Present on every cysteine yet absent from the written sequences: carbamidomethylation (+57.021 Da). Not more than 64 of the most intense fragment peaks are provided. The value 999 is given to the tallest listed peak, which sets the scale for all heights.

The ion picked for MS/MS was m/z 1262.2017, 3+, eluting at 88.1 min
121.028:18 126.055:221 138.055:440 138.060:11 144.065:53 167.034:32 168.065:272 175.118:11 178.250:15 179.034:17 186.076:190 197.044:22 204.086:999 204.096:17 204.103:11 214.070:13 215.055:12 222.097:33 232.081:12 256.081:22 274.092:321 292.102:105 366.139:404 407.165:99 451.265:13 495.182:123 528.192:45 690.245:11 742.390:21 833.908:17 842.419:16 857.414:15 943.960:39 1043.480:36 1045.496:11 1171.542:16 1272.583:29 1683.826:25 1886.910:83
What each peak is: y1 +R (175.118) | y3 +YL (451.265) | y5 +QY (742.390) | y6 +D (857.414) | y8 +GE (1043.480) | y9 +Q (1171.542) | y10 +T (1272.583) | HexNAc fragment oxonium (138.055) | HexNAc fragment oxonium (144.065) | HexNAc-2H2O oxonium (168.065) | HexNAc-H2O oxonium (186.076) | HexNAc oxonium (204.086) | NeuAc-H2O oxonium (274.092) | NeuAc oxonium (292.102) | HexHexNAc oxonium (366.139) | Hex2HexNAc oxonium (528.192) | Y0(2+) (842.419) | Y1(2+) (943.960) | Y2(2+) (1045.496) | Y0 (1683.826) | Y1 (1886.910)
Peptide: LANLTQGEDQYYLR, glycosylated (about 2101 Da of glycan, composition uncertain) (very likely)

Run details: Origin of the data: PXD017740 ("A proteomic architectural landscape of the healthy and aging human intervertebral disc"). The biological source of the sample is Homo sapiens. Experimental condition: material: intervertebral disc; extract: 4M guanidine hydrochloride extract, tryptic peptides; fraction: high pH reversed-phase fraction 2. The protease here was trypsin. The instrument in this experiment was Orbitrap Fusion Lumos; ions were fragmented by HCD.